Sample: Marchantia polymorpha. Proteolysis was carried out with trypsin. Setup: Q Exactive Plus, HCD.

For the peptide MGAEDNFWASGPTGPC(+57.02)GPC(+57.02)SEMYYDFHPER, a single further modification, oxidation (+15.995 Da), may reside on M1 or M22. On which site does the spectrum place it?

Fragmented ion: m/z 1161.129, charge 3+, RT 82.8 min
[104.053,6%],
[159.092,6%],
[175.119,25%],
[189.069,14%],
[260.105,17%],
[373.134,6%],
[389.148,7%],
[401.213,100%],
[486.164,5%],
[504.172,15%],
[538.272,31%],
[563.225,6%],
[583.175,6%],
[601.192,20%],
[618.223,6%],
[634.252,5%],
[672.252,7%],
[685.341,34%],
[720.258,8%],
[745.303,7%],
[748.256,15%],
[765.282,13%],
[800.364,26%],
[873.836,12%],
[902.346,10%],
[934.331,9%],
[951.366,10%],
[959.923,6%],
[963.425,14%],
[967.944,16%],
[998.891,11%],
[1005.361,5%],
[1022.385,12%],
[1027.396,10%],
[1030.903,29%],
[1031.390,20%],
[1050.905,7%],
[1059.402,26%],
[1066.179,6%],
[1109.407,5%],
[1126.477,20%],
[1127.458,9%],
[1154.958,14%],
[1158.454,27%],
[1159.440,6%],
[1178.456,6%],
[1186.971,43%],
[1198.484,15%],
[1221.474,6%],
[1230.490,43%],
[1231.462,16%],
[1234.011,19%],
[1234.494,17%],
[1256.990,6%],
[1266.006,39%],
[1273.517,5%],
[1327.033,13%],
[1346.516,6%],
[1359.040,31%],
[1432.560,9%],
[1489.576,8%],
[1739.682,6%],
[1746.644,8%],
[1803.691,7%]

site: M22 | peptide: MGAEDNFWASGPTGPC(+57.02)GPC(+57.02)SEM(+15.99)YYDFHPER. Supporting ion data: y20++ at 1186.971, y21++ at 1230.490 and y22++ at 1266.006. Fit: M22, not M1.

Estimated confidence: high
Peak identities: imm M = 104.053, imm W = 159.092, y1 = 175.119, b2 = 189.069, b3 = 260.105, int(GAED) = 373.134, b4 = 389.148, y3 = 401.213, b5-H2O = 486.164, b5 = 504.172, y4 = 538.272, int(DNFW) = 563.225, b6-NH3 = 601.192, b6 = 618.223, y5 = 685.341, y11++ = 745.303, b7-NH3 = 748.256, b7 = 765.282, y6 = 800.364, y13++ = 873.836, y14++ = 902.346, b8-NH3 = 934.331, b8 = 951.366, y7 = 963.425, y16-CH4SO++ = 998.891, b9-NH3 = 1005.361, b9 = 1022.385, y16++ = 1030.903, y17-NH3++ = 1050.905, y17++ = 1059.402, y8 = 1126.477, y19++ = 1158.454, y20-NH3++ = 1178.456, y20++ = 1186.971, y21-CH4SO++ = 1198.484, y21-H2O++ = 1221.474, y21++ = 1230.490, y22-H2O++ = 1256.990, y22++ = 1266.006, y9 = 1273.517, y23-CH4SO++ = 1327.033, y23++ = 1359.040, y24++ = 1432.560, y11 = 1489.576, y14 = 1803.691